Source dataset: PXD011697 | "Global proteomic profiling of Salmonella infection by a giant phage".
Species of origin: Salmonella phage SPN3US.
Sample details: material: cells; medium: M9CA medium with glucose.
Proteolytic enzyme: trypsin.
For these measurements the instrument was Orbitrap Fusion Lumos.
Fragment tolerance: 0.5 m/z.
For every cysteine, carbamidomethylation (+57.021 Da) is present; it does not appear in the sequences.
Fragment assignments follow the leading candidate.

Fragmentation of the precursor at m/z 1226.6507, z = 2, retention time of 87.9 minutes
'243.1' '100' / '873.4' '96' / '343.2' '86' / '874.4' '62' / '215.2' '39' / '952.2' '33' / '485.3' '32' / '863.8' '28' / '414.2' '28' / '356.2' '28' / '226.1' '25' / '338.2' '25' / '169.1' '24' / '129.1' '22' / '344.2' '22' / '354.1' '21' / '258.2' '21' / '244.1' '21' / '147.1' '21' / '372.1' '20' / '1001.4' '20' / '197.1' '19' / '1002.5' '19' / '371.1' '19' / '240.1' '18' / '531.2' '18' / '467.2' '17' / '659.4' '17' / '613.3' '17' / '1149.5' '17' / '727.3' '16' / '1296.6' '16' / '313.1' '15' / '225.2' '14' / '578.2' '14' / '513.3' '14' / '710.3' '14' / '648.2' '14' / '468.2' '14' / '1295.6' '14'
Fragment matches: 147.1 -> y1 | 343.2 -> y3 | 414.2 -> y4 | 648.2 -> y6 | 873.4 -> y8 | 1001.4 -> y9 | 1295.6 -> y11 | 863.8 -> y15++ | 243.1 -> b2 | 356.2 -> b3 | 485.3 -> b4 | 613.3 -> b5 | 727.3 -> b6 | 129.1 -> y1-H2O | 225.2 -> b2-H2O | 338.2 -> b3-H2O | 467.2 -> b4-H2O | 710.3 -> b6-NH3 | 215.2 -> a2 | 874.4 -> y8 M+1
Top hit: ELLEQNPSFVFFKPQSFAPVK [confident]
PTMs: none; Molecular formula: C118H174N26O31; Observed mass: 2451.287 Da; Order not shown by the fragments: E1-L2, P7-V10, P14-Q15, S16-F17, P19-V20